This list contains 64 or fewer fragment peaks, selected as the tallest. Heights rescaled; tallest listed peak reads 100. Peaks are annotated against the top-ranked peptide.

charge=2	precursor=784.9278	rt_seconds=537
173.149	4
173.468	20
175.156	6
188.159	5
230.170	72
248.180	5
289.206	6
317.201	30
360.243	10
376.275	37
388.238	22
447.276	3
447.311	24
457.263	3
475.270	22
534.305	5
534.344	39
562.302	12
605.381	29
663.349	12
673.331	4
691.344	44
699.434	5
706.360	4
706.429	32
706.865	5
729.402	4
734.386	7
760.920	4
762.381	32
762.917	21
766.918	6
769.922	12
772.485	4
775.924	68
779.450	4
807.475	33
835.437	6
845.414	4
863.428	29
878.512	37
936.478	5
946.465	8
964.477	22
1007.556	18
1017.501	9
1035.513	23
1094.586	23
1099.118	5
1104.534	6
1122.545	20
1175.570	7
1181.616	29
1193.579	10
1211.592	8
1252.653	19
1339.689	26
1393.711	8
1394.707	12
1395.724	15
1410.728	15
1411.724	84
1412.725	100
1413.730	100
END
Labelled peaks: 376.275 = y(1); 447.311 = y(2); 534.344 = y(3); 605.381 = y(4); 706.429 = y(5); 807.475 = y(6); 878.512 = y(7); 1007.556 = y(8); 1094.586 = y(9); 1181.616 = y(10); 1252.653 = y(11); 317.201 = b(1); 388.238 = b(2); 475.270 = b(3); 562.302 = b(4); 691.344 = b(5); 762.381 = b(6); 863.428 = b(7); 964.477 = b(8); 1035.513 = b(9); 1122.545 = b(10); 1193.579 = b(11); 457.263 = b(3)-H2O; 673.331 = b(5)-H2O; 845.414 = b(7)-H2O; 946.465 = b(8)-H2O; 1017.501 = b(9)-H2O; 1104.534 = b(10)-H2O; 1175.570 = b(11)-H2O; 289.206 = a(1); 360.243 = a(2); 447.276 = a(3); 534.305 = a(4); 663.349 = a(5); 734.386 = a(6); 835.437 = a(7); 936.478 = a(8); 775.924 = precursor-H2O++; 230.170 = cleaved tag
Sequence: (tmt)-SASSEATTASAK(tmt)
Estimated confidence: secure, 99%
Modified residues: a TMT 6/10/11-plex tag on the N-terminus and a TMT 6/10/11-plex tag on K12
Chemical formula: C59[13C]8H115N15[15N]2O25
Error: -3.1 ppm
Share of listed intensity explained: 63%
Cleavages seen: 11 of 11
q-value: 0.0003
Protein match: Lon protease homolog, mitochondrial (PIM1, G0S8D7)
Residues: 862-873
Species: Chaetomium thermophilum
Neutral mass: 1567.841 Da
Order not fixed by the main ion series: none

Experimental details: The origin of the sample is Thermochaetoides thermophila. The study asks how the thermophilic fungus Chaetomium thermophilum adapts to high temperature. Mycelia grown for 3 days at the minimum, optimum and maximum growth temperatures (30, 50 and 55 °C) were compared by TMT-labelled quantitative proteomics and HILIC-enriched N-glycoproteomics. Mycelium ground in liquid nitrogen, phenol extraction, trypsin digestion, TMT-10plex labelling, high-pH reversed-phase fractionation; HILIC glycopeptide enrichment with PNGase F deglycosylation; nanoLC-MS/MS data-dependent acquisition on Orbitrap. Sample conditions: strain: CGMCC 3.17990; material: mycelium; medium: CCM medium; time: 3 days growth; temperature: 30, 50 and 55 °C mixed in one TMT set; fraction: 12. The protease used was trypsin. Fragmentation was carried out by HCD, with Q Exactive Plus as the instrument.